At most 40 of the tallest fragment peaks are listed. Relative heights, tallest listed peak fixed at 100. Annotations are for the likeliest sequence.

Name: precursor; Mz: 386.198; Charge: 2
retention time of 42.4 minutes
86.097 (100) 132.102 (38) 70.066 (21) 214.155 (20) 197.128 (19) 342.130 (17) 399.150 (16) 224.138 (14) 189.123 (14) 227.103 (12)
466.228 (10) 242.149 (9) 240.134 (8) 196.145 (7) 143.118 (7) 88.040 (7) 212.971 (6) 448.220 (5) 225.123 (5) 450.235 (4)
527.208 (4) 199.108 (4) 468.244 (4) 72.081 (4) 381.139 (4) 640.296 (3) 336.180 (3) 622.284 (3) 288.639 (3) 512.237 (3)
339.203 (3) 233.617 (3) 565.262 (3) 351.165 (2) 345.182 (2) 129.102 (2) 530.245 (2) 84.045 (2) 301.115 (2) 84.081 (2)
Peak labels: 132.10 is y1 +L | 189.12 is y2 +G | 530.25 is y5 +PED | 242.15 is b2 +QI | 339.20 is b3 +P | 468.24 is b4 +E | 640.30 is b6 +DG | 512.24 is y5-H2O | 224.14 is b2-H2O | 225.12 is b2-NH3 | 450.24 is b4-H2O | 565.26 is b5-H2O | 622.28 is b6-H2O | 214.16 is a2 | 199.11 is internal-PE-CO | 227.10 is internal-PE | 342.13 is internal-PED | 399.15 is internal-PEDG | 70.07 is immonium P | 84.05 is immonium E-H2O | 86.10 is immonium L/I | 88.04 is immonium D
Best candidate: QIPEDGL (very strong, 99%)
Modified residues: none; Molecular formula: C33H54N8O13; Calculated monoisotopic mass: 770.3810 Da; Share of listed intensity explained: 76%; Backbone bonds with an ion: 5 of 6; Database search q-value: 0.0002; Source protein: Sodium/potassium-transporting ATPase subunit gamma (FXYD2, Q04645); Protein positions: 52-58; Species: Bos taurus; Order not fixed by the main ion series: Q1-I2

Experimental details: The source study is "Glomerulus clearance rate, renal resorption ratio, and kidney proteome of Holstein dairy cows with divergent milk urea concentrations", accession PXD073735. The sample is from Bos taurus. The sample: strain: German Holstein; material: kidney cortex and medulla; medium: total mixed ration, 15% crude protein. The digesting enzyme was trypsin. The experiment used Q Exactive HF as its mass spectrometer.